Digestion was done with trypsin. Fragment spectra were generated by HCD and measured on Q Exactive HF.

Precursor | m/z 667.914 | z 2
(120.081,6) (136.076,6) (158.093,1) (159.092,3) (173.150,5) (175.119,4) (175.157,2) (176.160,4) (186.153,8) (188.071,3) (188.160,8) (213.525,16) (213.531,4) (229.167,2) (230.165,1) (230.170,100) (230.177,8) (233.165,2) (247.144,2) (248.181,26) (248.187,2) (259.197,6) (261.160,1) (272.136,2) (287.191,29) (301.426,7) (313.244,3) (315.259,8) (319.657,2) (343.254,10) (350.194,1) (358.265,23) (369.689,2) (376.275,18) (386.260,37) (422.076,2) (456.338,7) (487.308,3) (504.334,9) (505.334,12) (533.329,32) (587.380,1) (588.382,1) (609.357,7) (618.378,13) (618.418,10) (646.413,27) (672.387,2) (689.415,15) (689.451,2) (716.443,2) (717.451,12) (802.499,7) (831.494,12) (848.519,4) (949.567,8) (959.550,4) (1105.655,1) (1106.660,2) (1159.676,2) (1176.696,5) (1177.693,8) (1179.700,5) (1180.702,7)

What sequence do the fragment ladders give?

In neutral form, the 2+ precursor at m/z 667.914 has a mass of 1333.813 Da.

y series, C-terminal end first, starting from the mass of water plus a proton (19.018):
y1 376.275: +357.257 = K(+229.16)
y2 504.334: +128.059 = Q
y3 618.378: +114.044 = N
y4 689.415: +71.037 = A
y5 802.499: +113.084 = L/I
y6 949.567: +147.068 = F
Going from the last y ion to the whole peptide (MH+): 385.25 = a gap (could be R, or G + V, after taking off the terminal +229.16, in either order)

Reading the b ions from the N-terminus, with a proton (1.007) as the start:
b1 287.191: +286.184 = G with the terminal +229.16
b2 386.260: +99.069 = V
b3 533.329: +147.069 = F
b4 646.413: +113.084 = L/I
b5 717.451: +71.038 = A
b6 831.494: +114.043 = N
b7 959.550: +128.056 = Q
Step from the final b ion to the whole peptide (MH+ - H2O): 357.26 = K(+229.16)

[TMT6plex]-GVFLANQK[TMT6plex] is the matched peptide, and its calculated mass is 1333.812 Da. The mass differences alone cannot distinguish L from I.

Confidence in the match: 99%
Fragment annotation: 230.17 (cleaved tag); 386.26 (b2); 533.33 (b3); 287.19 (b1); 646.41 (b4); 358.27 (a2); 376.28 (y1); 689.42 (y4); 618.38 (y3); 505.33 (a3); 717.45 (b5); 831.49 (b6); 618.42 (a4); 504.33 (y2); 949.57 (y6); 802.50 (y5); 120.08 (imm. F); 259.20 (a1); 959.55 (b7); 487.31 (y2-NH3); 247.14 (int. VF); 233.17 (int. FL-CO); 672.39 (y4-NH3); 689.45 (a5); 261.16 (int. FL)